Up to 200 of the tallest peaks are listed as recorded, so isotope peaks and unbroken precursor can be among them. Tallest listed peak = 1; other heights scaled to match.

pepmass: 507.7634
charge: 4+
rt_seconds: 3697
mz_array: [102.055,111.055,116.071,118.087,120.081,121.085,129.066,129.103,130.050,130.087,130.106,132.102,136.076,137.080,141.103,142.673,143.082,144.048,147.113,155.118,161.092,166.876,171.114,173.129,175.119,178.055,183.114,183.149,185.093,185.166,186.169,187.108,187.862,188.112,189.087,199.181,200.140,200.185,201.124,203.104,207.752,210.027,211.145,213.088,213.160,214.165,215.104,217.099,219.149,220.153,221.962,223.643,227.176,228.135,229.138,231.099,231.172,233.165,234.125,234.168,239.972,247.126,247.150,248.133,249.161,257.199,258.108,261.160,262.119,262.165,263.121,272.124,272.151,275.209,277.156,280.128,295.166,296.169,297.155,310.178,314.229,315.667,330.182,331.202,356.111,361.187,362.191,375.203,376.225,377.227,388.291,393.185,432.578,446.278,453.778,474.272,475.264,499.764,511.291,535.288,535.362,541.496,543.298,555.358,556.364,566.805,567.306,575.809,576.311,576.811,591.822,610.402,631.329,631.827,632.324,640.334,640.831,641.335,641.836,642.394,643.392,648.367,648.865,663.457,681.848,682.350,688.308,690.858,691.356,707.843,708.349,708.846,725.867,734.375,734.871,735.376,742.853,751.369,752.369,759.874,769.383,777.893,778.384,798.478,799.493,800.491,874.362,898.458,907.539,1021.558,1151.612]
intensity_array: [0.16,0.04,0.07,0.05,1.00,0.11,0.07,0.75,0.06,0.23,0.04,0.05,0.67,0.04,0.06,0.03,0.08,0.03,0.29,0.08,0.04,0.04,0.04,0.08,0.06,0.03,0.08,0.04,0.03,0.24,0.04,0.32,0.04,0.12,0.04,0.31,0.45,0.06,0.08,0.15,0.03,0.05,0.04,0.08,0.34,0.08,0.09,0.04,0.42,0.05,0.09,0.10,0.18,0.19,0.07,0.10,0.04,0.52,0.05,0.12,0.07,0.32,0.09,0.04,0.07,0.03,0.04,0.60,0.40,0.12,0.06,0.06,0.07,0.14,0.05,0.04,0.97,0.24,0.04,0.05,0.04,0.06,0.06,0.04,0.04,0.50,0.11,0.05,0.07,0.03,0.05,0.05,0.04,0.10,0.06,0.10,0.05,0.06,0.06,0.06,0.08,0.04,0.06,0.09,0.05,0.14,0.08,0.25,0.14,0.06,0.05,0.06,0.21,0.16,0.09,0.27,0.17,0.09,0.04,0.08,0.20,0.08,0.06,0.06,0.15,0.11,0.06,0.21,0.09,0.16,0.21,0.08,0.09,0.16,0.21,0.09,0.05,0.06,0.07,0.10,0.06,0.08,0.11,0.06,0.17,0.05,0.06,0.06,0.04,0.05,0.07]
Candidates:
- VFNISSTEEDNEKFLKK (99%)
Theoretical neutral mass: 2027.0211 Da
Precursor mass error: +1.7 ppm
Share of listed intensity explained: 39%
Protein: ABC transporter domain-containing protein (AXG93_673s1320, A0A176WKS9)
Residues: 113-129
Identified fragments:
* 102.055 = immonium E
* 120.081 = immonium F
* 121.085 = immonium F isotope
* 129.103 = y1-H2O
* 130.087 = y1-NH3
* 130.106 = y1-H2O isotope
* 147.113 = y1
* 219.149 = a2
* 220.153 = a2 isotope
* 247.150 = b2
* 257.199 = y2-H2O
* 275.209 = y2
* 361.187 = b3
* 362.191 = b3 isotope
* 375.203 = internal-FNI
* 388.291 = y3
* 446.278 = a4
* 453.778 = y7++
* 474.272 = b4
* 511.291 = y8++
* 535.362 = y4
* 543.298 = b5-H2O
* 566.805 = y9-H2O++
* 567.306 = y9-H2O++ isotope
* 575.809 = y9++
* 576.311 = y9++ isotope
* 576.811 = y9++ 2nd isotope
* 631.329 = y10-H2O++
* 631.827 = y10-H2O++ isotope
* 632.324 = y10-H2O++ 2nd isotope
* 640.334 = y10++
* 640.831 = y10++ isotope
* 641.335 = y10++ 2nd isotope
* 641.836 = y10++ 3rd isotope
* 663.457 = y5
* 681.848 = y11-H2O++
* 682.350 = y11-H2O++ isotope
* 690.858 = y11++
* 691.356 = y11++ isotope
* 725.867 = y12-NH3++
* 734.375 = y12++
* 734.871 = y12++ isotope
* 735.376 = y12++ 2nd isotope
* 769.383 = y13-NH3++
* 777.893 = y13++
* 1021.558 = y8

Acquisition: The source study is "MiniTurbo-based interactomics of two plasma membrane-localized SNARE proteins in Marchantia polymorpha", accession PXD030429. Species of origin: Marchantia polymorpha. The proteins were cleaved with trypsin. The fragmentation method was HCD, and the measurements were made on Q Exactive.